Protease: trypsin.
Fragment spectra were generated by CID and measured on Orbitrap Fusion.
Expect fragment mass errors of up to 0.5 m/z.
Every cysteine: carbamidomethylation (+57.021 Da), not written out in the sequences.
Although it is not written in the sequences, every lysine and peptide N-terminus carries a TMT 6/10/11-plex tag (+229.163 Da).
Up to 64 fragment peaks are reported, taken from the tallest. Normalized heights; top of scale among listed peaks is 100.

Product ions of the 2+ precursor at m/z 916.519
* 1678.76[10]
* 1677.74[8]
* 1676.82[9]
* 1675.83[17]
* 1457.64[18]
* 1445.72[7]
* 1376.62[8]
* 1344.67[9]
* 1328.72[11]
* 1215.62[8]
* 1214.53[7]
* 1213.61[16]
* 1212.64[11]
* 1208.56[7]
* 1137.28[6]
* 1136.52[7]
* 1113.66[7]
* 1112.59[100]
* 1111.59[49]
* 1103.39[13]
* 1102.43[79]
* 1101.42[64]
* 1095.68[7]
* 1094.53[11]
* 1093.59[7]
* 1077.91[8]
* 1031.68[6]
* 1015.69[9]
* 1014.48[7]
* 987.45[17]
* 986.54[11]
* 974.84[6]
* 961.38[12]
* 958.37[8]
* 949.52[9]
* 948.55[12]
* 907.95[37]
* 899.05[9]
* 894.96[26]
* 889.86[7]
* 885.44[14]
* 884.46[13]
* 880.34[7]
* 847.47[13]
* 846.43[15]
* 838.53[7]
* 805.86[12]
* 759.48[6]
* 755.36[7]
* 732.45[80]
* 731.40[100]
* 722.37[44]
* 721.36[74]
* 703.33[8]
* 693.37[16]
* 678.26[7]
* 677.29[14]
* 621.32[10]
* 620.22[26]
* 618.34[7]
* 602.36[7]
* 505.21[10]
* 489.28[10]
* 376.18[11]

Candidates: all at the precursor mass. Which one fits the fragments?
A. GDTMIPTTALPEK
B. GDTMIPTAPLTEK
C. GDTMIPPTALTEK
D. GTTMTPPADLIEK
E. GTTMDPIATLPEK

D
Matched fragment ions of the b and y series: 3 for A, 3 for B, 3 for C, 14 for D and 6 for E.

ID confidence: 99%
Peaks accounted for:
mz,ion
376.18,y1+ +K
505.21,y2+ +E
618.34,y3+ +I
731.40,y4+ +L
846.43,y5+ +D
1014.48,y7+ +PA
1111.59,y8+ +P
1212.64,y9+ +T
489.28,b3+ +GTT
620.22,b4+ +M
721.36,b5+ +T
986.54,b8+ +PPA
1101.42,b9+ +D
1214.53,b10+ +L
1093.59,y8-H2O+
1094.53,y8-NH3+
602.36,b4-H2O+
703.33,b5-H2O+
693.37,a5+
621.32,b4+ 13C
722.37,b5+ 13C
1095.68,y8-NH3+ 13C